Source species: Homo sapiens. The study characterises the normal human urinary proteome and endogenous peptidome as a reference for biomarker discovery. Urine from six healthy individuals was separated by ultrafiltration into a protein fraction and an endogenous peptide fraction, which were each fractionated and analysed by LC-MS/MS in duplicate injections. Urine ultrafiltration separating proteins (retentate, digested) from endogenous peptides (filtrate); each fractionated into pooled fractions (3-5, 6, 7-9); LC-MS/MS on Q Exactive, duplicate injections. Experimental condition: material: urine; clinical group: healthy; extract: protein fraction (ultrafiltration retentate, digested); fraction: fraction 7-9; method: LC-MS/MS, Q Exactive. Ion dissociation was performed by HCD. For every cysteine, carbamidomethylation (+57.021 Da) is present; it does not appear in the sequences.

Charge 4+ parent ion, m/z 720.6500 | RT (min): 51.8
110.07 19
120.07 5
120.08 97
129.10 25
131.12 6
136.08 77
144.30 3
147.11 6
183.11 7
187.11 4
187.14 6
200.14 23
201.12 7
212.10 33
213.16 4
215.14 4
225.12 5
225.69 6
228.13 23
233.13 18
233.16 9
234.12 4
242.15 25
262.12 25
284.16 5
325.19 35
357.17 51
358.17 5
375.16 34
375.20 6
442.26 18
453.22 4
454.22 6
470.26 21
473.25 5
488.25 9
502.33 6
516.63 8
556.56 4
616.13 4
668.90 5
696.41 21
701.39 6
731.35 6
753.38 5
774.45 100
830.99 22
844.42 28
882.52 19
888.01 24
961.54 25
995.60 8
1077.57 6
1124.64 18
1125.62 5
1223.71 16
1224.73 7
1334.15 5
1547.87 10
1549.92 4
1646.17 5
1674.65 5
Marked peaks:
m/z 774.45: y14++
m/z 120.08: Imm-F
m/z 136.08: Imm-Y
m/z 357.17: b3+
m/z 325.19: int(NLP)
m/z 375.16: int(PYN)
m/z 212.10: int(PN)
m/z 844.42: b7+
m/z 262.12: int(FN)
m/z 961.54: y17++
m/z 242.15: b2+
m/z 129.10: y1-H2O+
m/z 888.01: y16++
m/z 228.13: int(NI)
m/z 200.14: int(NI-CO)
m/z 830.99: y15++
m/z 470.26: b4+
m/z 696.41: y6+
m/z 882.52: y8+
m/z 110.07: Imm-H
m/z 1124.64: y10+
m/z 442.26: a4+
m/z 1223.71: y11+
m/z 1547.87: y14+
m/z 488.25: int(IPYN)
m/z 995.60: y9+
m/z 516.63: y14+++
m/z 201.12: int(LS)
m/z 183.11: int(LS-H2O)
m/z 147.11: y1+
m/z 502.33: y4+
m/z 668.90: y12++
m/z 225.12: b2-NH3+
m/z 213.16: int(IV)
m/z 234.12: int(FN-CO)
m/z 187.11: int(SV)
Call: LQDIPYNIFNLPNIVELSVGHNKLK as its M+1 isotope, probability 85%
Mods: none; Calculated monoisotopic mass: 2877.5753 Da; Backbone bonds with an ion: 16 of 24; Taxon: Homo sapiens